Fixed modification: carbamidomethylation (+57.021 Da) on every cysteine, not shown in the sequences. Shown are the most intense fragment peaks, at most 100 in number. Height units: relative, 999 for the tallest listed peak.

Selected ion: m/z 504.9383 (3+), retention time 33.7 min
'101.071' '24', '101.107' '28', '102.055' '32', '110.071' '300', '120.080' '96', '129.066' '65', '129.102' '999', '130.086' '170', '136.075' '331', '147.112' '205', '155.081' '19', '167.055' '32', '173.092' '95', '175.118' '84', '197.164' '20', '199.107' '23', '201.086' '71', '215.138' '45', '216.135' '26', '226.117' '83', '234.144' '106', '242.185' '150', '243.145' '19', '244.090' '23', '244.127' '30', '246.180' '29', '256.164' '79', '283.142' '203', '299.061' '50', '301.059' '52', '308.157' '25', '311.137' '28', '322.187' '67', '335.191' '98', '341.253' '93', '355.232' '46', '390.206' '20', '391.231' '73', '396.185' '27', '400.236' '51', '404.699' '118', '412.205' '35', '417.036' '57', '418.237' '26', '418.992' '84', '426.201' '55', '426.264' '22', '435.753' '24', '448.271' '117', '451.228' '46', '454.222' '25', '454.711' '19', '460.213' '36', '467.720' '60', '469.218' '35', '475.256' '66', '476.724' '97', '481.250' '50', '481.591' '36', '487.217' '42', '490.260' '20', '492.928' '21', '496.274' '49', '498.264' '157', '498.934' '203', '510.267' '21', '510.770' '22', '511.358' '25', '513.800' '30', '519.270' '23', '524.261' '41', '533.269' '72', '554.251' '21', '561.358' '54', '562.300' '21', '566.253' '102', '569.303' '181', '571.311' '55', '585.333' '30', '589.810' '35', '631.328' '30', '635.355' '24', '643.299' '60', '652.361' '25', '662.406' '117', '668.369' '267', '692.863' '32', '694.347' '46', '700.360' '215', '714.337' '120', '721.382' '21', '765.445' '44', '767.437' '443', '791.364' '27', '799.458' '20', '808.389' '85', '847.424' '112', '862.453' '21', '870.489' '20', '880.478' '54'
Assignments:
147.112: y1+
234.144: y2+
335.191: y3+
448.271: y4+
561.358: y5+
662.406: y6+
799.458: y7+
400.236: y7++
870.489: y8+
435.753: y8++
513.800: y10++
571.311: y11++
635.355: y12++
692.863: y13++
721.382: y14++
129.066: b2+
244.090: b3+
487.217: b5+
643.299: b7+
714.337: b8+
426.201: b9++
476.724: b10++
533.269: b11++
589.810: b12++
129.102: y1-H2O+
130.086: y1-NH3+
216.135: y2-H2O+
391.231: y7-H2O++
562.300: y11-H2O++
467.720: b10-H2O++
524.261: b11-H2O++
631.328: b13-H2O++
101.071: a2+
498.934: precursor-H2O+++
101.107: Imm-K
110.071: Imm-H
Suggested sequence: AGDKDGVAHTLITSK, firm, 99%
Modified residues: none
Matched intensity: 44%
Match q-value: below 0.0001
Neutral mass: 1511.793 Da
Stretches of unproven order: G6-V7
Looks chimeric with: IKVVAPPER (2+, m/z 504.81): y1+ 175.118, b2+ 242.185, b3+ 341.253, y4+ 498.264, b5+ 511.358, y5+ 569.303, y6+ 668.369, y7+ 767.437

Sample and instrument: The sample under study is from Marchantia polymorpha. The sample: run type: fraction series; material: thallus with rhizoids; pooled conditions: Tak-1, Tak-2, Mpfer-1, Mpmri-1; extract: strong cation exchange fractionation; fraction: SCX fraction 8. Digestion enzyme: trypsin. Which instrument and fragmentation? Q Exactive Plus and HCD.